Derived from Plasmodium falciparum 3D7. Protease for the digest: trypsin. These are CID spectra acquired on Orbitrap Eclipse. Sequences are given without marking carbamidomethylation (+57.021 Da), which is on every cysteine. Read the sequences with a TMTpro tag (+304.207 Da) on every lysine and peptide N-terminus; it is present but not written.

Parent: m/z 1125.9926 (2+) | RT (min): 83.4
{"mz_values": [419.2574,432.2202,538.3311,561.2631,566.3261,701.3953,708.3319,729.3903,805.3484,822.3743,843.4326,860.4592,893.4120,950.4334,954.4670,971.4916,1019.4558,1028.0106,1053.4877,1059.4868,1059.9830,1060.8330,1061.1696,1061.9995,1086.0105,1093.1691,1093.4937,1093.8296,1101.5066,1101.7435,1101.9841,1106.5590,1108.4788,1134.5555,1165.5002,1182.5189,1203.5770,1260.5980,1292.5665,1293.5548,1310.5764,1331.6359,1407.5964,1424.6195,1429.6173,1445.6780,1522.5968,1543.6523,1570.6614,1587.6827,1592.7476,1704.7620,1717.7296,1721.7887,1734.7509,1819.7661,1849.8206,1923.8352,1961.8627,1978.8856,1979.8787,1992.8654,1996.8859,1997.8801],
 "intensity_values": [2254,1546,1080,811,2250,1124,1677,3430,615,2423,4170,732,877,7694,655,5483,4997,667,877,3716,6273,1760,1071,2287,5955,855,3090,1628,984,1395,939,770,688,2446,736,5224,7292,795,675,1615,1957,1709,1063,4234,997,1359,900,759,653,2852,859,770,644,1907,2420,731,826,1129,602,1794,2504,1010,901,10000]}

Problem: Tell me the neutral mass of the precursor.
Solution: It comes to 2249.971 Da, via (m/z − 1.00728) × 2.

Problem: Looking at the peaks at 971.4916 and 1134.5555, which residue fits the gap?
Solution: Peak-to-peak difference 163.0639; matches tyrosine (Y), residue mass 163.0633.

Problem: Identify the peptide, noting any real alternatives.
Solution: NFYNQYS(ph)GANFEQER
Match probability: 0.99

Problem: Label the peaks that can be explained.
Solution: b1 419.26 | y3 432.22 | a2 538.33 | y4 561.26 | b2 566.33 | a3 701.40 | y5 708.33 | b3 729.39 | y6-NH3 805.35 | y6 822.37 | b4 843.43 | y7 893.41 | y8 950.43 | b5-NH3 954.47 | b5 971.49 | y9-H3PO4 1019.46 | a6 1106.56 | b6 1134.56 | y10-H3PO4 1182.52 | b7-H3PO4 1203.58 | b8-H3PO4 1260.60 | y11-H3PO4 1310.58 | b9-H3PO4 1331.64 | y12-H3PO4 1424.62 | b9 1429.62 | b10-H3PO4 1445.68 | y12 1522.60 | b10 1543.65 | y13-H3PO4 1587.68 | b11-H3PO4 1592.75 | b12-H3PO4 1721.79 | y14-H3PO4 1734.75 | b12 1819.77 | b14-H3PO4 1978.89 | b14-H3PO4+i 1979.88

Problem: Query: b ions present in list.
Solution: b1, b2, b3, b4, b5, b6, b9, b10 and b12.

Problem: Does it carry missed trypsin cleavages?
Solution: Missed sites: 0.

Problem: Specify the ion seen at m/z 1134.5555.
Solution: At m/z 1134.5555 the ion is b6, which denotes the first 6 residues (NFYNQY), charge 1+.